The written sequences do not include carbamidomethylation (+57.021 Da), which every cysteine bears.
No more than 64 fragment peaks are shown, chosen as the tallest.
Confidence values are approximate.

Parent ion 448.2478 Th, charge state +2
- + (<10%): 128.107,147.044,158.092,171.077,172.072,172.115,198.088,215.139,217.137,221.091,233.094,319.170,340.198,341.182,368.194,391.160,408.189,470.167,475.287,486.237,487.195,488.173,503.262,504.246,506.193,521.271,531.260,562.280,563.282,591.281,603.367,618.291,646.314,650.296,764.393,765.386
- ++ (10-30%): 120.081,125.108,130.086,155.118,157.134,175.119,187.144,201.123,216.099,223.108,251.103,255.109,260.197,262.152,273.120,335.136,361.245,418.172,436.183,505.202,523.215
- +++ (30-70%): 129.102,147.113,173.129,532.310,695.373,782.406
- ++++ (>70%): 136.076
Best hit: LSYGNTIK
P(correct): 0.99
Also possible: none found
Modifications: none; Molecular formula: C40H66N10O13; Monoisotopic mass: 894.4811 Da; Precursor mass error: -0.0 ppm; Intensity explained: 68%; Cleavages seen: 7 of 7; From protein: ornithine decarboxylase (TDE_1109, Q73NP3); Location: 94-101; Organism: Treponema denticola; Observed mass: 894.481 Da; Order not shown by the fragments: none
Assigned peaks: [(129.102, "y1-H2O"), (130.086, "y1-NH3"), (136.076, "imm(Y)"), (147.113, "y1"), (172.072, "internal-GN"), (173.129, "a2"), (187.144, "internal-TI-CO"), (198.088, "internal-NT-H2O"), (201.123, "b2"), (215.139, "internal-TI"), (216.099, "internal-NT"), (221.091, "internal-YG"), (223.108, "internal-SY-CO"), (233.094, "internal-SY-H2O"), (251.103, "internal-SY"), (255.109, "internal-GNT-H2O"), (260.197, "y2"), (273.120, "internal-GNT"), (335.136, "internal-YGN"), (361.245, "y3"), (436.183, "internal-YGNT"), (475.287, "y4"), (532.310, "y5"), (618.291, "b6-H2O"), (695.373, "y6"), (764.393, "y7-H2O"), (765.386, "y7-NH3"), (782.406, "y7")]

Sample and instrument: Origin (species): Treponema denticola ATCC 35405. Conditions of this sample: strain: ATCC 35405. Proteins were cut into peptides with trypsin. Run on Q Exactive, fragmented with HCD.